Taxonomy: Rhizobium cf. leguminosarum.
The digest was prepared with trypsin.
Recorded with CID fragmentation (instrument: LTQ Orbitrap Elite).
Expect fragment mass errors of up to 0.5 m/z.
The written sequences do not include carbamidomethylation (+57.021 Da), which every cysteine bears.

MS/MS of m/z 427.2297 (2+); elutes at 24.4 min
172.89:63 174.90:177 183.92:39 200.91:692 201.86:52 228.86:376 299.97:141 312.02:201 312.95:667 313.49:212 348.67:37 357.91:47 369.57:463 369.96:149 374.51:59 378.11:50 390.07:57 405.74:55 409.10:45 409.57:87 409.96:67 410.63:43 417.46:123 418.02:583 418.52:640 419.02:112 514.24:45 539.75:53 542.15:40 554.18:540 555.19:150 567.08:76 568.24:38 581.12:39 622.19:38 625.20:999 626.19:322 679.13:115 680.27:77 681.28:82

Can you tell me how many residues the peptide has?
Peptide length = 7 residues.

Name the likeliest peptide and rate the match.
DLAELHR, probable, 90%

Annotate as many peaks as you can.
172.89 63 ?
174.90 177 y1
183.92 39 ?
200.91 692 a2
201.86 52 ?
228.86 376 b2
299.97 141 b3
312.02 201 y2
312.95 667 y5(2+)
313.49 212 ?
348.67 37 ?
357.91 47 ?
369.57 463 y6(2+)
369.96 149 ?
374.51 59 ?
378.11 50 ?
390.07 57 ?
405.74 55 ?
409.10 45 ?
409.57 87 ?
409.96 67 ?
410.63 43 ?
417.46 123 ?
418.02 583 ?
418.52 640 precursor-H2O(2+)
419.02 112 ?
514.24 45 ?
539.75 53 ?
542.15 40 b5
554.18 540 y4
555.19 150 y4 M+1
567.08 76 ?
568.24 38 ?
581.12 39 ?
622.19 38 ?
625.20 999 y5
626.19 322 y5 M+1
679.13 115 b6
680.27 77 ?
681.28 82 ?

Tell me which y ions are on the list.
y1, y2, y4, y5 and y6.

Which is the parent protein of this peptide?
Isoprenyl transferase (BMW22_09995, A0A1L3Z8C4, Rhizobium leguminosarum), residues 88 to 94; the same sequence is also encoded elsewhere (other genes: 11).

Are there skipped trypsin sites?
Count: 0.

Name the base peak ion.
Peak m/z 625.20 -> y5: the last 5 residues (AELHR), charge 1+.